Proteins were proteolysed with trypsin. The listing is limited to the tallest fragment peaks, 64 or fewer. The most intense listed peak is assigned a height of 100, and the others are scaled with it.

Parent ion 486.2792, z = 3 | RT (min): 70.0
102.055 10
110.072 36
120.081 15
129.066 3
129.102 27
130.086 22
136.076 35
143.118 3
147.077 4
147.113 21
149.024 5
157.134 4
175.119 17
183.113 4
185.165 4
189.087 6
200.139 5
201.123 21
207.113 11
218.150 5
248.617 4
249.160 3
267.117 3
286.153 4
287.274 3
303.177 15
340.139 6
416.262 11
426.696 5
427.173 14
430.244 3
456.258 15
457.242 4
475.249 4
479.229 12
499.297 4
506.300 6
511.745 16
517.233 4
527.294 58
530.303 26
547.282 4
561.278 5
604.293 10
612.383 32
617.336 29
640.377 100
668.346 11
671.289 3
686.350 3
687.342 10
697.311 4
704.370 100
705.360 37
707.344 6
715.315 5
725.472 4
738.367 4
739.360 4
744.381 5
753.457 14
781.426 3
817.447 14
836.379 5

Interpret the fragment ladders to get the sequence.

The precursor is at m/z 486.2792, its charge is 3+, and its neutral mass is 1455.816 Da.

Stepping through the y ions from the C-terminus, beginning from water plus a proton (19.018):
y1 175.119: +156.101 = R
y2 303.177: +128.058 = Q
y3 416.262: +113.085 = L/I
y4 530.303: +114.041 = N
y5 617.336: +87.033 = S
y6 704.370: +87.034 = S
y7 817.447: +113.077 = L/I
From the last y ion up to MH+: 639.38 = an unassigned stretch

From a start of one proton (1.007), the b ions read from the N-terminal end:
b? 456.258: +455.251 = an unassigned stretch
b? 527.294: +71.036 = A
b? 640.377: +113.083 = L/I
b? 753.457: +113.080 = L/I

Putting the steps together: <455.251>ALLSSNLQR. This is not a full sequence. Any L could be I.

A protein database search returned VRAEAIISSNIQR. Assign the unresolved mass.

The gap of 455.251 is VRAE, calculated 455.249.
Peptide mass: 1455.816 Da (calculated).

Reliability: 99%
Peak identities:
- 175.119: y1
- 303.177: y2
- 416.262: y3
- 530.303: y4
- 617.336: y5
- 704.370: y6
- 817.447: y7
- 456.258: b4
- 527.294: b5
- 640.377: b6
- 753.457: b7
- 286.153: y2-17
- 686.350: y6-18
- 687.342: y6-17
- 499.297: a5
- 612.383: a6
- 725.472: a7
- 183.113: int IS-18
- 201.123: int IS
- 102.055: Imm-E